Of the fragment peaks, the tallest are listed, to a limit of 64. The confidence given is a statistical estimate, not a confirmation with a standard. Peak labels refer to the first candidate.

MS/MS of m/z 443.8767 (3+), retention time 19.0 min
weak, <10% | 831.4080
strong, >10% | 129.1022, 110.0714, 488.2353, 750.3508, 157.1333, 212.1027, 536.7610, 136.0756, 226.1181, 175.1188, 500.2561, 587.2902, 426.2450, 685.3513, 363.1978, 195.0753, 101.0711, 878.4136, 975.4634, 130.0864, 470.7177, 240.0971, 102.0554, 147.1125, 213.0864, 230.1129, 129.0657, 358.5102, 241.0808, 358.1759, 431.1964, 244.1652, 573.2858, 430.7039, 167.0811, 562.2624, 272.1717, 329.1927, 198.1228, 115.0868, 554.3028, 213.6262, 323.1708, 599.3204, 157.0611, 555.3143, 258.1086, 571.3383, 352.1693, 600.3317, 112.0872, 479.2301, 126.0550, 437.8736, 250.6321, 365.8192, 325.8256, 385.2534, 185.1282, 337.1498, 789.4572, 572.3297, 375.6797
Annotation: a1 (101.0711), imm E (102.0554), imm H (110.0714), imm R-NH3 (112.0872), imm Y (136.0756), y1 (175.1188), int(PQ-CO) (198.1228), int(PQ) (226.1181), a2 (230.1129), b2-H2O (240.0971), b2-NH3 (241.0808), y4++ (250.6321), b2 (258.1086), int(PPQ) (323.1708), y8+++ (325.8256), b3-H2O (337.1498), y9+++ (358.1759), y9+++ 13C (358.5102), y3 (363.1978), y6++ (375.6797), y7-H2O++ (430.7039), y7-NH3++ (431.1964), p-H2O+++ (437.8736), y8-H2O++ (479.2301), y8++ (488.2353), y4 (500.2561), y9++ (536.7610), b5-H2O (562.2624), y5 (587.2902), y6 (750.3508), y7 (878.4136), y8 (975.4634)
Match: QEPPQYSHTSR 99%
Molecular formula: C56H84N18O20 | Intensity explained: 57% | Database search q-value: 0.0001 | Protein: Hepatocyte nuclear factor 1-beta (HNF1B, P35680) | Organism: Homo sapiens | Precursor neutral mass: 1328.608 Da | Residues whose order the peaks leave open: Q1-E2, T9-S10

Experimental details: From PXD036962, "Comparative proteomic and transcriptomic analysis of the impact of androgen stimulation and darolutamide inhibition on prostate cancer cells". Sample origin: Homo sapiens. The sample: strain: VCaP; material: prostate cancer cell line. Enzyme used for proteolysis: trypsin. Instrument: Q Exactive Plus (fragmentation by HCD).